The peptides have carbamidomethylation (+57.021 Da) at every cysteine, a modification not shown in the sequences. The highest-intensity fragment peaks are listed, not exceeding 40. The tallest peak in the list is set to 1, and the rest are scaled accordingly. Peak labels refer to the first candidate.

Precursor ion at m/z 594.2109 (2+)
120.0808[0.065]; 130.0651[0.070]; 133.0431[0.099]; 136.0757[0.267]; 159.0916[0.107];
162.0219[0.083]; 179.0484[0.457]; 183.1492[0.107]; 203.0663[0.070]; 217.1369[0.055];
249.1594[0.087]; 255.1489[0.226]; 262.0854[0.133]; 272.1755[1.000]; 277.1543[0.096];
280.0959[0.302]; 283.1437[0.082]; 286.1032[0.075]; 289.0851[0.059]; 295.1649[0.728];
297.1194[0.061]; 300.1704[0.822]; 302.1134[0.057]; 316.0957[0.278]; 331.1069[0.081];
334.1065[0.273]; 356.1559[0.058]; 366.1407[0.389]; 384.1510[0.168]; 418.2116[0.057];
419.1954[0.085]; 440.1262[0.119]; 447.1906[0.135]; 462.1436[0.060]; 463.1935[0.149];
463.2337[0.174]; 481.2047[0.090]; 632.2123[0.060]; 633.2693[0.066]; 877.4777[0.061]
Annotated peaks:
179.0484 y1
280.0959 y2
316.0957 b3-H2O
334.1065 b3
447.1906 b4
262.0854 y2-H2O
440.1262 y3
159.0916 immonium W
133.0431 immonium C(cam)
419.1954 a4
203.0663 b2
633.2693 b5
462.1436 int WDC
Ranked matches:
1. DSMIWDCTC | 0.99
Modifications: only the fixed ones
Formula: C47H70N12O18S3
Precursor mass error: -1.7 ppm
Cleavages seen: 7 of 8
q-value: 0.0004
Precursor neutral mass: 1186.407 Da
Specificity: one end was not made by the enzyme
Residues the ladder does not order: D1-S2

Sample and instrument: Sample organism: Homo sapiens. Conditions of this sample: material: intervertebral disc; extract: 4M guanidine hydrochloride extract, tryptic peptides; fraction: high pH reversed-phase fraction 2. Enzymatic digestion was performed using trypsin. Spectra were recorded on Orbitrap Fusion Lumos using HCD fragmentation.